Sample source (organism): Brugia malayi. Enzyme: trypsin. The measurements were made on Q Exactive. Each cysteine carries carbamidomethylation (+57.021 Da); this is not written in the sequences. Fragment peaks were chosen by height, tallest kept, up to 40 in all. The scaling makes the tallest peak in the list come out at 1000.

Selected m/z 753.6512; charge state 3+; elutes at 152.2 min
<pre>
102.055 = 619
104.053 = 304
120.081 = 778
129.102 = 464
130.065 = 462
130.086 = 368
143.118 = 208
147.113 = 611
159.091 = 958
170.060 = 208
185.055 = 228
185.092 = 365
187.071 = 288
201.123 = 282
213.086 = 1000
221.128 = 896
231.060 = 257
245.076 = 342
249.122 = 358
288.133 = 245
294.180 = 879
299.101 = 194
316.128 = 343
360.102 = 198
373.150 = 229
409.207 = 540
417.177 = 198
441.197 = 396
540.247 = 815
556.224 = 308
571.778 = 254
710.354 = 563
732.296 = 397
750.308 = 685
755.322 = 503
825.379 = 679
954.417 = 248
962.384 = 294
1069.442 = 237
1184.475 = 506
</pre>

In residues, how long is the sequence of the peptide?
The peptide has 19 residues.

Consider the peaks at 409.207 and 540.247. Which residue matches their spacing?
Here the gap is 131.040, a match for methionine (M) with its residue mass of 131.040.

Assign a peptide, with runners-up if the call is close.
1. TFGEWEPDIDDEDGIMDFK	99%

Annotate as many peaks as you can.
102.06 [imm E]; 104.05 [imm M]; 120.08 [imm F]; 129.10 [y1-H2O]; 130.09 [y1-NH3]; 147.11 [y1]; 159.09 [imm W]; 185.09 [PD-CO internal]; 187.07 [GE internal]; 213.09 [PD internal]; 221.13 [a2]; 231.06 [DD internal]; 245.08 [DE internal]; 249.12 [b2]; 288.13 [b3-H2O]; 294.18 [y2]; 316.13 [EW internal]; 360.10 [DDE internal]; 373.15 [GEW internal]; 409.21 [y3]; 417.18 [b4-H2O]; 441.20 [PDID internal]; 540.25 [y4]; 556.22 [PDIDD internal]; 710.35 [y6]; 732.30 [b6-H2O]; 750.31 [b6]; 755.32 [y13²⁺]; 825.38 [y7]; 954.42 [y8]; 962.38 [b8]; 1069.44 [y9]; 1184.48 [y10]

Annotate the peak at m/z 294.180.
The m/z 294.180 peak is y2, meaning the last 2 residues (FK), charge 1+.